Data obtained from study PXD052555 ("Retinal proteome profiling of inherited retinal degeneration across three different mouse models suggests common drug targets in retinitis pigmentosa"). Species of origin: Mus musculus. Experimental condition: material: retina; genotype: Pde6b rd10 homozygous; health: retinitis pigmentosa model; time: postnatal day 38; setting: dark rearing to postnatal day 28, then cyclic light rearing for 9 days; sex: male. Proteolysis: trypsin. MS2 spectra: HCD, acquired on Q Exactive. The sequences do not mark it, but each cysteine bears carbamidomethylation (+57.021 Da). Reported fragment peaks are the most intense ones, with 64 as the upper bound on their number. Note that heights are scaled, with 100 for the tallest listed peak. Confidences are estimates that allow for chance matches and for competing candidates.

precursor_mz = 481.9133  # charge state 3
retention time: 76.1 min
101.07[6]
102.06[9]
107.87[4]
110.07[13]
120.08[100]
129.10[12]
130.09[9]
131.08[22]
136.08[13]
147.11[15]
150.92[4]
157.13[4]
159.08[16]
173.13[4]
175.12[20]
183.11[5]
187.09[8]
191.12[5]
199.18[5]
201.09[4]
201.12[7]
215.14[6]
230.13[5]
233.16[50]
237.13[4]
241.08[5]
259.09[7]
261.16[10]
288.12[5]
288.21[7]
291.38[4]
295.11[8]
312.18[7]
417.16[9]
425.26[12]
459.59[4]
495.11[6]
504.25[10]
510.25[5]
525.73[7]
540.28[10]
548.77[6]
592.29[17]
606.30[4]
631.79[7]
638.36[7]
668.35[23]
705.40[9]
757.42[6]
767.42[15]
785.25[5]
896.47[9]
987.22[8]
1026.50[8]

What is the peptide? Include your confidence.
FLSAEEVQDHLR, 0.99

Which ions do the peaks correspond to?
101.07,imm Q
102.06,imm E
110.07,imm H
120.08,imm F
131.08,int SA-CO
159.08,int SA
173.13,int LS-CO
175.12,y1
183.11,int LS-H2O
201.09,int AE
201.12,int LS
233.16,a2
241.08,int EE-H2O
259.09,int EE
261.16,b2
288.12,int SAE
288.21,y2
417.16,int SAEE
425.26,y3
504.25,y8-H2O++
540.28,y4
548.77,y9++
592.29,y10++
668.35,y5
767.42,y6
896.47,y7

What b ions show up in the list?
b2.

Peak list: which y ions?
y1, y2, y3, y4, y5, y6, y7, y9 and y10.

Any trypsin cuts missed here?
None present.

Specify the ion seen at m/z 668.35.
m/z 668.35 = y5; the last 5 residues (QDHLR), charge 1+.